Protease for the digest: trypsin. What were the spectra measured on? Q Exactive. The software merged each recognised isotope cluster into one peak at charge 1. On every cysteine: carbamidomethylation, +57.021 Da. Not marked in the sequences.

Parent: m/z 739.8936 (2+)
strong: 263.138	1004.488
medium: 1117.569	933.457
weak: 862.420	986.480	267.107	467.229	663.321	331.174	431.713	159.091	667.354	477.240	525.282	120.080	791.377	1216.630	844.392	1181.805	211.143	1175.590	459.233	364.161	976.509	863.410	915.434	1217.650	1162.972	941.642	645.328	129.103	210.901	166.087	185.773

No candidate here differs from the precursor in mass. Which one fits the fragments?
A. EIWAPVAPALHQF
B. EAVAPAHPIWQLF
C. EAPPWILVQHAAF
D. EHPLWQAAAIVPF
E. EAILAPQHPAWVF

Answer: D

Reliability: 99%
Peaks accounted for: immonium F (120.080), immonium W (159.091), y1 (166.087), int(PL) (211.143), y2 (263.138), b2 (267.107), b3 (364.161), b7²⁺ (431.713), b4-H2O (459.233), b8²⁺ (467.229), b4 (477.240), int(PLWQ) (525.282), b5 (663.321), int(PLWQAA) (667.354), b6 (791.377), b7-H2O (844.392), b7 (862.420), b8-H2O (915.434), b8 (933.457), b9-H2O (986.480), b9 (1004.488), b10 (1117.569), b11 (1216.630)